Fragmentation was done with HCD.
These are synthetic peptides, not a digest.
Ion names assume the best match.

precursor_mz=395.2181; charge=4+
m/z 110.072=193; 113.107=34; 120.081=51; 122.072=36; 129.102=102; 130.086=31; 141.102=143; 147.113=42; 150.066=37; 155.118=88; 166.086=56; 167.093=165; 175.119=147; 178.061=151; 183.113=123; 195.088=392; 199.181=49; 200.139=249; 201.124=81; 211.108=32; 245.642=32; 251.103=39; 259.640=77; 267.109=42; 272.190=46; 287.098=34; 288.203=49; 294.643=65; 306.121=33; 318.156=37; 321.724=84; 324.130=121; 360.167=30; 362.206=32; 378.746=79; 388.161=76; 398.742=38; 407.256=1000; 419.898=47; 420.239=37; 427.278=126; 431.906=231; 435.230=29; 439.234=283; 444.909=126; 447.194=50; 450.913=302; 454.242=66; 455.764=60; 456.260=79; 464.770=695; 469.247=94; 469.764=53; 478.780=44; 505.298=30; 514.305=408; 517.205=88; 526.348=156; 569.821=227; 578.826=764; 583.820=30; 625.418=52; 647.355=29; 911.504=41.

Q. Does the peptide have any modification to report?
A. None to report.

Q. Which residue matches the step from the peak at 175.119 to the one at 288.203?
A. The match is leucine or isoleucine (L/I): gap 113.084, residue mass 113.084.

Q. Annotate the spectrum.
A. y7 2+ = 407.256 | y10 2+ = 578.826 | y8 2+ = 464.770 | y9 2+ = 514.305 | internal GH = 195.088 | y12 3+ = 450.913 | a2 = 200.139 | y11 3+ = 431.906 | y10-H2O 2+ = 569.821 | H immonium = 110.072 | internal GH-CO = 167.093 | y4-NH3 = 526.348 | y1 = 175.119 | y3-NH3 = 427.278 | internal GHE = 324.130 | y5 2+ = 321.724 | y8-NH3 2+ = 456.260 | y6 2+ = 378.746 | y8-H2O 2+ = 455.764 | y5-NH3 = 625.418 | y2 = 288.203 | y4 2+ = 272.190 | internal HE = 267.109 | y8-NH3 = 911.504 | y7-NH3 2+ = 398.742 | internal DGN = 287.098 | internal GHE-H2O = 306.121 | b2-NH3 = 211.108 | y9-H2O 2+ = 505.298 | y11 2+ = 647.355

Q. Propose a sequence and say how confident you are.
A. NIGHEVDGNVVRLR
Estimated probability: 0.99
Other contenders: -

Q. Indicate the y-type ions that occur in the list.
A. y1, y2, y4, y5, y6, y7, y8, y9, y10, y11 and y12.

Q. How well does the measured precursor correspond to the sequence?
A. Compared with the calculated m/z (395.2181), the error amounts to -0.1 ppm.

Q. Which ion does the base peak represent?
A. The signal at m/z 407.256 corresponds to y7 2+, namely the last 7 residues (GNVVRLR), charge 2+.

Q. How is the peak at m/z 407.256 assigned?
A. The signal at m/z 407.256 is annotated y7 2+: the last 7 residues (GNVVRLR), charge 2+.